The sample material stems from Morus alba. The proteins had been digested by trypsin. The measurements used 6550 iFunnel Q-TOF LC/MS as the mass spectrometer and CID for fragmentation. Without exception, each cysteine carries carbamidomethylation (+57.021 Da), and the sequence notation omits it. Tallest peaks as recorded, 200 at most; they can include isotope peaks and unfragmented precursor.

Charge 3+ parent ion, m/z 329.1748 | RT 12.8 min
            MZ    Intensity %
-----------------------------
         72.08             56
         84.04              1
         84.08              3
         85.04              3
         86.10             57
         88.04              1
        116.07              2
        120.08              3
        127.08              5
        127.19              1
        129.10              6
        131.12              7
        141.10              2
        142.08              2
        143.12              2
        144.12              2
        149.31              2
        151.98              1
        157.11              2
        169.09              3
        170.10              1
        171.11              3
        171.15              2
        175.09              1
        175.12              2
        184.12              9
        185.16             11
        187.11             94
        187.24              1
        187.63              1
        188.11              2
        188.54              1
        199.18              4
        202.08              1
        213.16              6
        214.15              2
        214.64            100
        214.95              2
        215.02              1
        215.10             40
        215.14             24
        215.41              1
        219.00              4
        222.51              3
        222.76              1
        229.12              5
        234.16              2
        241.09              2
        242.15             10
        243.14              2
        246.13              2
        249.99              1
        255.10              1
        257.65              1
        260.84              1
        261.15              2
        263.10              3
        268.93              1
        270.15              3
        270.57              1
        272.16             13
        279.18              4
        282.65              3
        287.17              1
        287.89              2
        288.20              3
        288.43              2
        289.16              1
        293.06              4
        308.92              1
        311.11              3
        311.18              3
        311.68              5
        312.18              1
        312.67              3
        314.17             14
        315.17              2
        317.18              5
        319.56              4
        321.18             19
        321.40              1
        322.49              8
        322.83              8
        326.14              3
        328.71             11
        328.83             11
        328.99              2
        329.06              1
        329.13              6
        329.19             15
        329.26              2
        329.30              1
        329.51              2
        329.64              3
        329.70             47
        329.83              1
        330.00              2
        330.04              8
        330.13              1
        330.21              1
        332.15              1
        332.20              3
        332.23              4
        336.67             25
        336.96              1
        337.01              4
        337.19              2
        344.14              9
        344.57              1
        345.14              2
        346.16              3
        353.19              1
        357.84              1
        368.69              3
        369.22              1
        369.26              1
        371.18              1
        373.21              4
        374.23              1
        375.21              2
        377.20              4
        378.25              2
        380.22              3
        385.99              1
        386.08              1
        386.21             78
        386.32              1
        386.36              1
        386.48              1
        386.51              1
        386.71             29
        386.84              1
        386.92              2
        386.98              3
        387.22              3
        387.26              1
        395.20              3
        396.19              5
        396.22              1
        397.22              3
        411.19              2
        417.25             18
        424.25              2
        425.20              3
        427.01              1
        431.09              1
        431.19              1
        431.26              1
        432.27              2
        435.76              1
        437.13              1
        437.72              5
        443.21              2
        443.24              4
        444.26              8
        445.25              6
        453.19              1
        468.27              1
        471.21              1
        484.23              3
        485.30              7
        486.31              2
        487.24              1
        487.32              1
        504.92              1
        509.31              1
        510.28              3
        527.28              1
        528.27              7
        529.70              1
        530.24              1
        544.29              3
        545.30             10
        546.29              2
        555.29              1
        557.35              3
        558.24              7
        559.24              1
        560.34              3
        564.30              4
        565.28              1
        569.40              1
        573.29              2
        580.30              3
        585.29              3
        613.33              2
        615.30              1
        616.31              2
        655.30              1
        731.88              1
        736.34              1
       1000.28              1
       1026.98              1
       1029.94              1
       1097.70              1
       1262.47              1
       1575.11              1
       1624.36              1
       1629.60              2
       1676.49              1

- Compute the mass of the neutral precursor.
  984.503 Da, the result of (m/z minus 1.00728) times 3.

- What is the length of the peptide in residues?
  The peptide has 8 residues.

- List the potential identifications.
  DVVEDPRR (prob. 0.95)

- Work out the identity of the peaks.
  72.08 (immonium V), 84.04 (immonium E-H2O), 88.04 (a1), 157.11 (y1-H2O), 175.12 (y1), 187.11 (a2), 188.11 (a2 isotope), 214.64 (y3 2+), 215.10 (b2), 229.12 (internal VE), 272.16 (y4 2+), 314.17 (b3), 315.17 (b3 isotope), 326.14 (internal VED-H2O), 336.67 (y5 2+), 344.14 (internal VED), 377.20 (y6-H2O 2+), 386.21 (y6 2+), 425.20 (b4-H2O), 443.21 (b4), 530.24 (a5), 558.24 (b5), 559.24 (b5 isotope), 655.30 (b6)

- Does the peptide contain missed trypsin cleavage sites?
  n = 1; after R7.

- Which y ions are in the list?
  y1, y3, y4, y5 and y6.

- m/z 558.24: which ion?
  Peak at m/z 558.24, assigned b5: the first 5 residues (DVVED), charge 1+.

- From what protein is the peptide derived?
  dihydrolipoyllysine-residue succinyltransferase (L484_011938, W9R4B7, Morus notabilis), residues 412 to 419.